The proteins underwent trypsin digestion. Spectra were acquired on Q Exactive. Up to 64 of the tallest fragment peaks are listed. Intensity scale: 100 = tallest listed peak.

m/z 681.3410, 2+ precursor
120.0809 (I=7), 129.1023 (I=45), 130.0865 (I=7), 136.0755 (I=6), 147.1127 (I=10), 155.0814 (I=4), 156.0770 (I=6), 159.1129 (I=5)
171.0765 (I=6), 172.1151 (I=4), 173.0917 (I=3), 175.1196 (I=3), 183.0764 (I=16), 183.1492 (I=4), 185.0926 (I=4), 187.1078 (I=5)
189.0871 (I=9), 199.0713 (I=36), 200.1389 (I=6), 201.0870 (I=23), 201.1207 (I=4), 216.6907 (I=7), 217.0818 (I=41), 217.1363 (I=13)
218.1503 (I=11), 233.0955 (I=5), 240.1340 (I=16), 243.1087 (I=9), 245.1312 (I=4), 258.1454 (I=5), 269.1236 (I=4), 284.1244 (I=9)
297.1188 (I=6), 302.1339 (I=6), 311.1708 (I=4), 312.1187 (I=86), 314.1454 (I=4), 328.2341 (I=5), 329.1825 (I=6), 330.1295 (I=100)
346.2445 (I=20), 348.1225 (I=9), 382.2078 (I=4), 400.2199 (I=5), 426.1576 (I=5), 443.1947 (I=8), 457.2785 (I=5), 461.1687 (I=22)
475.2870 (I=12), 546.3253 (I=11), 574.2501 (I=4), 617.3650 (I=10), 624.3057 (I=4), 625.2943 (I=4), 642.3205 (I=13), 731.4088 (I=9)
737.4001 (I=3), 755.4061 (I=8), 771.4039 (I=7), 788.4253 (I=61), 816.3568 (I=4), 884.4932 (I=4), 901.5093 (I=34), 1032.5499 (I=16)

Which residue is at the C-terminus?
K = lysine.

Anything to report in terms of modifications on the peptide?
Yes, the peptide bears acetylation on the N-terminus.

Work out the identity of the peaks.
147.11	y1 +K
218.15	y2 +A
346.24	y3 +K
475.29	y4 +E
546.33	y5 +A
617.37	y6 +A
731.41	y7 +N
788.43	y8 +G
901.51	y9 +L
1032.55	y10 +M
201.09	b2 +[Acetyl]-AS
330.13	b3 +E
461.17	b4 +M
574.25	b5 +L
816.36	b8 +GNA
129.10	y1-H2O
130.09	y1-NH3
200.14	y2-H2O
201.12	y2-NH3
328.23	y3-H2O
457.28	y4-H2O
771.40	y8-NH3
183.08	b2-H2O
312.12	b3-H2O
173.09	a2
302.13	a3
189.09	int(SE-CO)
199.07	int(SE-H2O)
217.08	int(SE)
217.14	int(ML-CO)
240.13	int(EK-H2O)
243.11	int(GNA)
245.13	int(ML)
258.15	int(EK)
311.17	int(AEK-H2O)
314.15	int(GNAA)
329.18	int(AEK)
348.12	int(SEM)
400.22	int(AAEK)

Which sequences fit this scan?
  [Acetyl]-ASEMLGNAAEKAK (firm)